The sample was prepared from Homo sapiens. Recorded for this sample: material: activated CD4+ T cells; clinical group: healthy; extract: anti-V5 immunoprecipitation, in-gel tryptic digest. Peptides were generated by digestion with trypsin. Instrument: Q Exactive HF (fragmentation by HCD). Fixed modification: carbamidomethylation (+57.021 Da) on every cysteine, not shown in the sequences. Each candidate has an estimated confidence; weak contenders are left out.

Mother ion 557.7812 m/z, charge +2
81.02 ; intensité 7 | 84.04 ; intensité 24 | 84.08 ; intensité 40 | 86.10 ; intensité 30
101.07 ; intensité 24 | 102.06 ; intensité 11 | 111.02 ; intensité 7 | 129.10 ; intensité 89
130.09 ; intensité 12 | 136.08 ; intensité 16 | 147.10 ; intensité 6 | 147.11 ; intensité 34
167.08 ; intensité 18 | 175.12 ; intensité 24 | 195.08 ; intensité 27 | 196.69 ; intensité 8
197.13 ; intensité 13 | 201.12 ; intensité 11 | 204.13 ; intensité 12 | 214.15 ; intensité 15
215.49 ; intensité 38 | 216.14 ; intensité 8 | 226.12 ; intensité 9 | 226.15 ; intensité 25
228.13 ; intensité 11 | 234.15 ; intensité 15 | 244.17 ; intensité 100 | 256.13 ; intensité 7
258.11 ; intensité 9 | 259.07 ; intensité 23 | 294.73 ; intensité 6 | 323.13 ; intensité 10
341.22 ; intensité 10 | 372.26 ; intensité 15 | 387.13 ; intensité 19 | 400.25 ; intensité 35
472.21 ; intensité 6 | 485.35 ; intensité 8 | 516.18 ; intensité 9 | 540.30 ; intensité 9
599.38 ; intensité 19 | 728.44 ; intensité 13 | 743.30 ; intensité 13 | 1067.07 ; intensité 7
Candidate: (-17.03)-QM(+15.99)QENLKPK [99%]
Modified residues: cyclisation to pyroglutamate on the N-terminus and oxidation on M2 | Elemental formula: C47H79N13O16S | Calculated mass: 1113.5488 Da | Backbone bonds with an ion: 7 of 8 | From protein: Protein-tyrosine kinase 2-beta (PTK2B, Q14289) | Position in protein: 217-225 | Precursor neutral mass: 1113.548 Da | Order not fixed by the main ion series: Q1-M2
Labelled peaks: 147.11 y1 +K | 244.17 y2 +P | 372.26 y3 +K | 485.35 y4 +L | 599.38 y5 +N | 728.44 y6 +E | 259.07 b2 +(-17.03)-QM(+15.99) | 387.13 b3 +Q | 516.18 b4 +E | 743.30 b6 +NL | 129.10 y1-H2O | 130.09 y1-NH3 | 226.15 y2-H2O | 195.08 b2-CH4SO | 323.13 b3-CH4SO | 84.04 a1 | 84.08 immonium K-NH3 | 86.10 immonium L/I | 101.07 immonium Q | 102.06 immonium E